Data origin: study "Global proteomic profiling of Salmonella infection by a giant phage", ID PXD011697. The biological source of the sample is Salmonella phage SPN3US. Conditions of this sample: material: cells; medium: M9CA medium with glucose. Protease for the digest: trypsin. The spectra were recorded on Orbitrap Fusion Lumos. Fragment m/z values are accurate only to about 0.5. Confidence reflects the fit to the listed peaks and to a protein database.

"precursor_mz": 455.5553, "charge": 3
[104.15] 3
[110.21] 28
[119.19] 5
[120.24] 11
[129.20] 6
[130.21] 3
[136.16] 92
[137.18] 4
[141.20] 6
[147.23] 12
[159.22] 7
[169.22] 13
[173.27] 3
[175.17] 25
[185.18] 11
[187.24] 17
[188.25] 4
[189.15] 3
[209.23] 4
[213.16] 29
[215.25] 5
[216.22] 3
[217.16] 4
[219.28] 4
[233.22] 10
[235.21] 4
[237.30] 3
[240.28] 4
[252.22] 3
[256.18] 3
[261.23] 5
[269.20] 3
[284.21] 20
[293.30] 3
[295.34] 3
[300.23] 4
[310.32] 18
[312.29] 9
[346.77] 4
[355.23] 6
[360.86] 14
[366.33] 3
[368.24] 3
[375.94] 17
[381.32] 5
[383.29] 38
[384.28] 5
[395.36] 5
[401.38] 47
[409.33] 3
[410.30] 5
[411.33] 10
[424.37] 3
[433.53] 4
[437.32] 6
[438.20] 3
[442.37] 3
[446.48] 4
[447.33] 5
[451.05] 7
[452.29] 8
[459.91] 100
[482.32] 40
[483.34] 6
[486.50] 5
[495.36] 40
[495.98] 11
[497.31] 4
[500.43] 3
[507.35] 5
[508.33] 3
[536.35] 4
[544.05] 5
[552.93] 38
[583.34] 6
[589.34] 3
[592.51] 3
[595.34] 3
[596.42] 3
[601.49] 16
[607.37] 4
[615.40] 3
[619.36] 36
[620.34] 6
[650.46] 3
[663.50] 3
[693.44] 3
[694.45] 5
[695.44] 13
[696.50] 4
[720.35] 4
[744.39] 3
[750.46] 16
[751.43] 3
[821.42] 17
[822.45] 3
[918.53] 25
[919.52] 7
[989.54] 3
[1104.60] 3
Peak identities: y1 (175.17), y2 (312.29), y3 (383.29), y4 (482.32), y5 (619.36), y5++ (310.32), y6 (750.46), y6++ (375.94), y7 (821.42), y7++ (411.33), y8 (918.53), y8++ (459.91), y9 (989.54), y9++ (495.36), y10 (1104.60), y10++ (552.93), y11++ (601.49), y11+++ (401.38), b2 (261.23), b4 (447.33), b6 (615.40), b8++ (442.37), a2 (233.22), M immonium (104.15), H immonium (110.21), Y immonium (136.16), y3 iso1 (384.28), y4 iso1 (483.34), y5 iso1 (620.34), y6 iso1 (751.43), y7 iso1 (822.45), y8 iso1 (919.52)
Possible sequences:
#1 YPDAPAMHVAHR, probability 0.99
Chemical formula: C60H89N19O16S
Calculated mass: 1363.6455 Da
Precursor mass error: -1.1 ppm
Backbone bonds with an ion: 11 of 11
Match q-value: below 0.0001
Neutral mass: 1363.644 Da